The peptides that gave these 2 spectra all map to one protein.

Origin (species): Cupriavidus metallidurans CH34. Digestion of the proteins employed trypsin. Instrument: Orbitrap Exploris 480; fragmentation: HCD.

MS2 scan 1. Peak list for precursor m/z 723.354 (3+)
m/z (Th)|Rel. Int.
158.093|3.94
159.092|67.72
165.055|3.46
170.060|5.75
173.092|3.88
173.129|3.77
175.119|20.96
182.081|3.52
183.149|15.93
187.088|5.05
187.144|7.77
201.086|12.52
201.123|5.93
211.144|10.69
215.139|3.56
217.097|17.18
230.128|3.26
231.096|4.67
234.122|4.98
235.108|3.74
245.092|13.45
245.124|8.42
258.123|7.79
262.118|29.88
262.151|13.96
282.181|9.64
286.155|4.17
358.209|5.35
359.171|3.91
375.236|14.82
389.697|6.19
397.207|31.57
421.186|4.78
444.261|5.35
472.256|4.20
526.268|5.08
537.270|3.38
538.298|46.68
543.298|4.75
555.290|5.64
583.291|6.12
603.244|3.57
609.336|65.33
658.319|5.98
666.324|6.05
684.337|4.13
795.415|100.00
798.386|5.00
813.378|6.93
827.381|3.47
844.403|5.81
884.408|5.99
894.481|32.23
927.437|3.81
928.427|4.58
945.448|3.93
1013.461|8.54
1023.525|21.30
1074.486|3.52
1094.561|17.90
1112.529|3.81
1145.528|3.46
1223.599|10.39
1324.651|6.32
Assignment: FNPLADWTEAEVWAYLSR, secure, 99%
Peak identities: {"y1": 175.119, "y2": 262.151, "y3": 375.236, "y4": 538.298, "y5": 609.336, "y6": 795.415, "y7": 894.481, "y8": 1023.525, "y9": 1094.561, "y10": 1223.599, "y11": 1324.651, "y13 2+": 813.378, "b2": 262.118, "b3": 359.171, "b4": 472.256, "b5": 543.298, "b6": 658.319, "b7": 844.403, "b8": 945.448, "b9": 1074.486, "b10": 1145.528, "y1-NH3": 158.093, "y2-NH3": 245.124, "y3-NH3": 358.209, "y6-NH3 2+": 389.697, "b2-NH3": 245.092, "b5-NH3": 526.268, "b7-NH3": 827.381, "b8-H2O": 927.437, "b8-NH3": 928.427, "a2": 234.122, "a4": 444.261, "int EA-CO": 173.092, "int LS-CO": 173.129, "int PL-CO": 183.149, "int EA": 201.086, "int LS": 201.123, "int PL": 211.144, "int WA-CO": 230.128, "int TE": 231.096, "int AY": 235.108, "int WA": 258.123, "int PLA": 282.181, "int VW": 286.155, "int PLAD": 397.207, "int WAY": 421.186, "int PLADW": 583.291, "int PLADWT": 684.337, "immonium W": 159.092}

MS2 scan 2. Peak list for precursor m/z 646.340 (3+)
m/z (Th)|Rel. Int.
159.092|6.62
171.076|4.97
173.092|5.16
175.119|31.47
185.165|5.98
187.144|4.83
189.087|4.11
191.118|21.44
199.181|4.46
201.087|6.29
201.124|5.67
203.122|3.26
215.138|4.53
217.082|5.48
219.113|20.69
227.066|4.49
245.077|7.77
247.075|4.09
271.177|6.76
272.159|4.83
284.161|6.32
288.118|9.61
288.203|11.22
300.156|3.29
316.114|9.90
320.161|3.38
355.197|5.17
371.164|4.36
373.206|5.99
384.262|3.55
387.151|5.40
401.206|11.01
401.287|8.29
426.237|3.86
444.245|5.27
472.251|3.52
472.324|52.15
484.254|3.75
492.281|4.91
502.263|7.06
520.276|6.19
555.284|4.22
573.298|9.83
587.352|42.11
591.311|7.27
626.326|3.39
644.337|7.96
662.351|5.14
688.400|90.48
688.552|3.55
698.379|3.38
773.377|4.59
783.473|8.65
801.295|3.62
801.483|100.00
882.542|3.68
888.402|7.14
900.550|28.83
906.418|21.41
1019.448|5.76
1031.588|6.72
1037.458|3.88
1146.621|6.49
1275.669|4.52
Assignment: FATSLAAEDMVLTDAILR, secure, 99%
Peak identities: {"y1": 175.119, "y2": 288.203, "y3": 401.287, "y4": 472.324, "y5": 587.352, "y6": 688.400, "y7": 801.483, "y8": 900.550, "y9": 1031.588, "y10": 1146.621, "y11": 1275.669, "b2": 219.113, "b3": 320.161, "b5": 520.276, "b6": 591.311, "b7": 662.351, "b9": 906.418, "b10": 1037.458, "y2-NH3": 271.177, "y3-NH3": 384.262, "y7-H2O": 783.473, "y8-H2O": 882.542, "b5-H2O": 502.263, "b6-H2O": 573.298, "b7-H2O": 644.337, "b8-H2O": 773.377, "b9-H2O": 888.402, "b10-H2O": 1019.448, "a2": 191.118, "a5": 492.281, "int TS-H2O": 171.076, "int AT": 173.092, "int LT-CO": 187.144, "int TS": 189.087, "int AE": 201.087, "int SL": 201.124, "int LT": 215.138, "int TD": 217.082, "int ED-H2O": 227.066, "int ED": 245.077, "int DM": 247.075, "int SLA": 272.159, "int TDA": 288.118, "int DAI": 300.156, "int AED": 316.114, "int ATSL": 373.206, "int AAED": 387.151, "int LTDA": 401.206}

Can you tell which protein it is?
Adenosine 5'-phosphosulfate reductase (cysH, Q1LJI9).

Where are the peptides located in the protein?
FATSLAAEDMVLTDAILR (59-76), FNPLADWTEAEVWAYLSR (194-211).

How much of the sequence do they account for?
36 of its 266 residues (14%).